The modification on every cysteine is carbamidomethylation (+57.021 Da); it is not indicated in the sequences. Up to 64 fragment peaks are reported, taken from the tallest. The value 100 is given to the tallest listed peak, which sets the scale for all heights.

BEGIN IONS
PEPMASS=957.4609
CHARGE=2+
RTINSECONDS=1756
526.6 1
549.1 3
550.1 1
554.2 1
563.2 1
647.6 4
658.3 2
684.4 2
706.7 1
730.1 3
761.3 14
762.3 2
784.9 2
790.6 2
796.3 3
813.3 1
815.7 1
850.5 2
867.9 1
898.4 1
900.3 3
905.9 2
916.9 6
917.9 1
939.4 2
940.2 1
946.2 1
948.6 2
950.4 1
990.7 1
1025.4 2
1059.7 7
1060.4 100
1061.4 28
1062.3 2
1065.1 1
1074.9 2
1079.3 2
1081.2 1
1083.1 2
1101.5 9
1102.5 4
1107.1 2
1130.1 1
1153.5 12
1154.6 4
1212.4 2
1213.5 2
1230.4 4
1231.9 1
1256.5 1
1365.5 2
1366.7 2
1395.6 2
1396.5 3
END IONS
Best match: DVIENIEPKDPDWESK
Probability correct: 0.90
Modified residues: none; Formula: C84H128N20O31; Calculated monoisotopic mass: 1912.9054 Da; Explained intensity: 22%; Cleavages seen: 5 of 15; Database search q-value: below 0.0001; Source protein: Nicotinate-nucleotide--dimethylbenzimidazole phosphoribosyltransferase (cobT, A0AAC9QSG4); Residues: 8-23; Organism: Eubacterium limosum; Order not shown by the fragments: V2-I6, P8-D10, P11-D12, W13-K16
Interpreted peaks:
y4	549.1
y4 isotope	550.1
y6	761.3
y6 isotope	762.3
b7-17	796.3
y15^2	900.3
y9	1101.5
y9 isotope	1102.5
b10	1153.5
b10 isotope	1154.6
y10	1230.4

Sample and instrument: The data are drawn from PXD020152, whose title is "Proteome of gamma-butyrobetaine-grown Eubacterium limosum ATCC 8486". The sample derives from Eubacterium limosum. Experimental condition: strain: ATCC 8486; genome: CP019962.1; material: cells; treatment: gamma-butyrobetaine as growth substrate; dose: 50 mM; medium: defined anaerobic low salt medium. The sample was digested using trypsin. Instrument of acquisition: Orbitrap Fusion. The fragment scans are low resolution (about ±0.5 m/z).